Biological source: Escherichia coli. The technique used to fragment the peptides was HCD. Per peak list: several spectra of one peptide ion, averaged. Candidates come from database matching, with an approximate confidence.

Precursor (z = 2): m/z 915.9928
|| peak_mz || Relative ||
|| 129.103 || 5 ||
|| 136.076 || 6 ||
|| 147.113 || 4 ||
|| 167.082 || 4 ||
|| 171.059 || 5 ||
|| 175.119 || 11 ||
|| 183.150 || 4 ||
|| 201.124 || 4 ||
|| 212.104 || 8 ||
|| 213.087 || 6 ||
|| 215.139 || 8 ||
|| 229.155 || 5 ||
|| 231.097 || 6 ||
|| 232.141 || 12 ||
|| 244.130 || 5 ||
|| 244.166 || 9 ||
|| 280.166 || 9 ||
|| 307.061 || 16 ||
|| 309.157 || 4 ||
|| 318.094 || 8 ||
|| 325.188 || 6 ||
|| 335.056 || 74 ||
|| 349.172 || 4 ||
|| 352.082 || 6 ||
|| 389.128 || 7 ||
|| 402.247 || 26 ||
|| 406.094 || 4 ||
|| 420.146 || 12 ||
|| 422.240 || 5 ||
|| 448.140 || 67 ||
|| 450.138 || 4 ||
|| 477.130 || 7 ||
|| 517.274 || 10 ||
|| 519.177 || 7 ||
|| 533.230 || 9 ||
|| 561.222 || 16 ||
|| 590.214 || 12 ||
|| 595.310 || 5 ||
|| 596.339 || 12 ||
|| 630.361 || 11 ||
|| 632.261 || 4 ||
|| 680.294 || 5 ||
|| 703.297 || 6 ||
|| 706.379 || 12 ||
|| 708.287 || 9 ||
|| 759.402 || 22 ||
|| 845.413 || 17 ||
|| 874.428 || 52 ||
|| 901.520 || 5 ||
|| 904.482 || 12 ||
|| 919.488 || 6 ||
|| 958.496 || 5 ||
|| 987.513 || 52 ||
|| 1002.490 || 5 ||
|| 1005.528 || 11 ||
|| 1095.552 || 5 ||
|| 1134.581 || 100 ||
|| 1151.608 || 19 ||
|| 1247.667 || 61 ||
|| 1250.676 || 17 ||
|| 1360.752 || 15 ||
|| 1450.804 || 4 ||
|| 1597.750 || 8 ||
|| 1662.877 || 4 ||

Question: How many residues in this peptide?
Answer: 17 residues in total.

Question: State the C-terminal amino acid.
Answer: The residue is arginine (R).

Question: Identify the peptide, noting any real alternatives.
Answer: KAAPCIIFIDEIDAVGR (confidence 99%)

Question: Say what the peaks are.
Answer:
* 1134.581 = y10
* 1247.667 = y11
* 987.513 = y9
* 874.428 = y8
* 402.247 = y4
* 759.402 = y7
* 1360.752 = y12
* 232.141 = y2
* 630.361 = y6
* 175.119 = y1
* 517.274 = y5

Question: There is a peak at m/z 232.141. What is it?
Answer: m/z 232.141 is y2: the last 2 residues (GR), charge 1+.

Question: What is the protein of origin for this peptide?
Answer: ATP-dependent zinc metalloprotease FtsH (ftsH, P0AAI3), residues 242 to 258.